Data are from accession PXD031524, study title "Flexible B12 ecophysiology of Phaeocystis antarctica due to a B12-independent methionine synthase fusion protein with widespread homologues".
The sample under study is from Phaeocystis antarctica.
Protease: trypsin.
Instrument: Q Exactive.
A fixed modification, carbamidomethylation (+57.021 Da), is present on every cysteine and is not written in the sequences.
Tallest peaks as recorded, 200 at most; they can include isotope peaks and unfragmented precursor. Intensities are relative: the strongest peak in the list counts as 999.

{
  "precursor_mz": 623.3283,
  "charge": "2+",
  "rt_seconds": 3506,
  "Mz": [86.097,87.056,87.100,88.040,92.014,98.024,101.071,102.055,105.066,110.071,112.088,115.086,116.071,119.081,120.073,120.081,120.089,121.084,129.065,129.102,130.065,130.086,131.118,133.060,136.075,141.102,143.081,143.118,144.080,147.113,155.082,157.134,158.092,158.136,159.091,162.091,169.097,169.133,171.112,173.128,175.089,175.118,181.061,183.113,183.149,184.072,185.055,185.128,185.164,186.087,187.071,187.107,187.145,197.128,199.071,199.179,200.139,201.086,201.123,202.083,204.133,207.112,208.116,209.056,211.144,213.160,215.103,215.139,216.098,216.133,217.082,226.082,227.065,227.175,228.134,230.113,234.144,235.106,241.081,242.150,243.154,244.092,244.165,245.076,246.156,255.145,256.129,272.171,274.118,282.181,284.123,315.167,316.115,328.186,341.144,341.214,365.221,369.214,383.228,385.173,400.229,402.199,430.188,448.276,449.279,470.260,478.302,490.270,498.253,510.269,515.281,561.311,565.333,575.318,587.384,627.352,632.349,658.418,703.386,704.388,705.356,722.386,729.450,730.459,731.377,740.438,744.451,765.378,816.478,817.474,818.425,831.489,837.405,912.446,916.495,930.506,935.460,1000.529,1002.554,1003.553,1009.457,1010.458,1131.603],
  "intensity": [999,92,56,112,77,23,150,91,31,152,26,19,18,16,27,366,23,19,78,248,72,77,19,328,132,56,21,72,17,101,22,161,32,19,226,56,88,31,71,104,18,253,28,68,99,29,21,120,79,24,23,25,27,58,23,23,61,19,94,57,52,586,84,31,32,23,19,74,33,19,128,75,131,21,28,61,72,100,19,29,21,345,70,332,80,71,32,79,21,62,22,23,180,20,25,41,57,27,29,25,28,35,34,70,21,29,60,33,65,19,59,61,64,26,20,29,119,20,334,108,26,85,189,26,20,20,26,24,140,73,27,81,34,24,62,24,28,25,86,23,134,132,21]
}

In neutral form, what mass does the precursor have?
1244.642 Da; that is (m/z − 1.00728) times 2.

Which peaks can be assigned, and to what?
86.097  immonium L/I
87.056  immonium N
87.100  immonium L/I isotope
88.040  immonium D
112.088  immonium R-NH3
120.081  immonium F
121.084  immonium F isotope
158.092  y1-NH3
173.128  a2
175.118  y1
183.113  b2-H2O
201.123  b2
255.145  y2-NH3
272.171  y2
400.229  y8-NH3 2+
402.199  a4
430.188  b4
490.270  y4
561.311  y5
632.349  y6
703.386  y7
704.388  y7 isotope
816.478  y8
817.474  y8 isotope
930.506  y9

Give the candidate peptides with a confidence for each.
{"LSDNIAAAAFPR": "90%", "DQWSPALTISK": "5%"}
The fragments do not clearly separate these candidates.

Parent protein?
TOG domain-containing protein (PANT1444_LOCUS17644, A0A7S0HX33), residues 186 to 197.